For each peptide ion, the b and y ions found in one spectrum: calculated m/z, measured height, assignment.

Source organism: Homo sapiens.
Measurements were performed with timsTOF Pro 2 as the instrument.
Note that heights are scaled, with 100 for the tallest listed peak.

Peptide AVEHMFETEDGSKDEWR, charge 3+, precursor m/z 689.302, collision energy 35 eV
361.198 | 35 [y2]
367.185 | 94 [y5 2+]
439.212 | 71 [y7 2+]
490.241 | 36 [y3]
568.255 | 52 [b5]
605.268 | 30 [y4]
715.323 | 30 [b6]
749.826 | 47 [y12 2+]
815.346 | 25 [y13 2+]
820.395 | 28 [y6]
844.366 | 32 [b7]
853.354 | 26 [b15 2+]
877.416 | 37 [y7]
883.876 | 100 [y14 2+]
948.397 | 39 [y15 2+]
992.443 | 18 [y8]
1222.533 | 48 [y10]
1246.505 | 5 [b11]

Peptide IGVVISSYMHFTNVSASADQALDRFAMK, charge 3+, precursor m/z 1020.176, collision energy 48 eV
270.181 | 59 [b3]
369.250 | 72 [b4]
569.366 | 53 [b6]
652.360 | 54 [y5]
656.398 | 60 [b7]
712.354 | 91 [y13 2+]
725.363 | 100 [b13 2+]
767.387 | 48 [y6]
819.461 | 40 [b8]
880.471 | 44 [y7]
912.949 | 92 [y17 2+]
950.502 | 64 [b9]
951.508 | 54 [y8]
986.483 | 75 [y18 2+]
1055.013 | 61 [y19 2+]
1090.028 | 57 [b21 2+]
1120.533 | 86 [y20 2+]
1194.594 | 77 [y10]
1202.065 | 56 [y21 2+]
1204.084 | 64 [b23 2+]
1234.629 | 52 [b11]
1245.581 | 13 [y22 2+]
1265.631 | 42 [y11]
1289.097 | 50 [y23 2+]
1335.677 | 21 [b12]
1345.639 | 44 [y24 2+]
1352.663 | 59 [y12]
1391.187 | 45 [b26 2+]
1395.173 | 61 [y25 2+]
1423.700 | 35 [y13]
1473.218 | 78 [y27 2+]
1548.788 | 35 [b14]
1635.820 | 28 [b15]

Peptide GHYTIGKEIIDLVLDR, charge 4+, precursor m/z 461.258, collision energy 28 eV
358.151 | 80 [b3]
403.230 | 89 [y3]
459.199 | 68 [b4]
500.267 | 100 [b9 2+]
502.298 | 63 [y4]
629.304 | 60 [b6]
692.414 | 68 [y12 2+]
886.442 | 51 [b8]

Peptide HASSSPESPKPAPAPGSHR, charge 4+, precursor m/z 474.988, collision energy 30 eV
277.146 | 50 [y5 2+]
361.191 | 70 [y7 2+]
383.167 | 66 [b4]
399.210 | 66 [y3]
456.231 | 90 [y4]
470.199 | 70 [b5]
553.267 | 50 [b11 2+]
553.284 | 100 [y5]
567.252 | 42 [b6]
588.786 | 81 [b12 2+]
624.321 | 59 [y6]
672.831 | 49 [b14 2+]
696.295 | 23 [b7]
721.357 | 67 [b15 2+]
721.374 | 49 [y7]
783.327 | 52 [b8]
792.411 | 30 [y8]
880.380 | 26 [b9]
889.464 | 28 [y9]
1008.474 | 24 [b10]
1176.564 | 19 [b12]

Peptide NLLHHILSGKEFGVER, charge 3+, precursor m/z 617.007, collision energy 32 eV
460.251 | 38 [y4]
557.330 | 99 [b10 2+]
607.320 | 30 [y5]
621.851 | 47 [b11 2+]
695.385 | 56 [b12 2+]
728.420 | 39 [b6]
736.362 | 46 [y6]
754.902 | 100 [y13 2+]

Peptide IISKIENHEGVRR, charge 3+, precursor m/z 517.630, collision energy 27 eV
227.175 | 34 [b2]
244.159 | 40 [y4 2+]
308.680 | 47 [y5 2+]
434.231 | 29 [y7 2+]
442.302 | 28 [b4]
487.310 | 18 [y4]
498.752 | 33 [y8 2+]
532.790 | 33 [b9 2+]
555.294 | 28 [y9 2+]
555.386 | 25 [b5]
616.353 | 17 [y5]
619.342 | 26 [y10 2+]
662.858 | 100 [y11 2+]
688.886 | 16 [b12 2+]
719.400 | 48 [y12 2+]
753.411 | 8 [y6]
867.454 | 27 [y7]
935.531 | 15 [b8]

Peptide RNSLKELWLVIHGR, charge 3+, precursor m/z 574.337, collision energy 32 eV
271.151 | 30 [b2]
347.722 | 50 [y6 2+]
358.183 | 26 [b3]
364.706 | 94 [b6 2+]
369.199 | 67 [y3]
421.248 | 100 [b7 2+]
471.267 | 58 [b4]
482.283 | 30 [y4]
514.288 | 32 [b8 2+]
561.825 | 35 [y9 2+]
570.830 | 44 [b9 2+]
581.352 | 73 [y5]
599.362 | 54 [b5]
620.364 | 88 [b10 2+]
694.436 | 95 [y6]
728.405 | 33 [b6]
745.436 | 20 [b12 2+]
773.946 | 42 [b13 2+]
841.489 | 30 [b7]
880.515 | 48 [y7]
993.599 | 35 [y8]
1027.568 | 17 [b8]
1122.642 | 32 [y9]
1239.721 | 23 [b10]

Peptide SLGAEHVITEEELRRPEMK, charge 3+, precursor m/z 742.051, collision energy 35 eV
258.145 | 60 [b3]
329.182 | 23 [b4]
458.225 | 48 [b5]
465.271 | 39 [y7 2+]
504.249 | 54 [y4]
595.283 | 37 [b6]
694.352 | 30 [b7]
765.901 | 40 [y12 2+]
807.436 | 31 [b8]
815.435 | 100 [y13 2+]
883.965 | 55 [y14 2+]
948.486 | 78 [y15 2+]
1012.515 | 78 [y17 2+]

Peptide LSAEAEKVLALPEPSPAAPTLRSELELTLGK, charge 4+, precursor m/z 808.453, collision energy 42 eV
272.160 | 19 [b3]
317.218 | 11 [y3]
418.266 | 13 [y4]
531.350 | 30 [y5]
728.922 | 23 [y13 2+]
729.378 | 17 [b7]
764.441 | 17 [y14 2+]
799.959 | 15 [y15 2+]
828.446 | 15 [b8]
848.486 | 16 [y16 2+]
892.002 | 41 [y17 2+]
940.528 | 100 [y18 2+]
941.530 | 33 [b9]
1005.049 | 19 [y19 2+]
1012.567 | 16 [b10]
1043.575 | 9 [b21 2+]
1053.576 | 48 [y20 2+]
1125.651 | 17 [b11]
1145.636 | 23 [y22 2+]
1202.178 | 18 [y23 2+]
1222.704 | 8 [b12]
1251.713 | 10 [y24 2+]
1350.726 | 5 [b26 2+]
1351.747 | 11 [b13]
1527.874 | 15 [y14]
1598.911 | 8 [y15]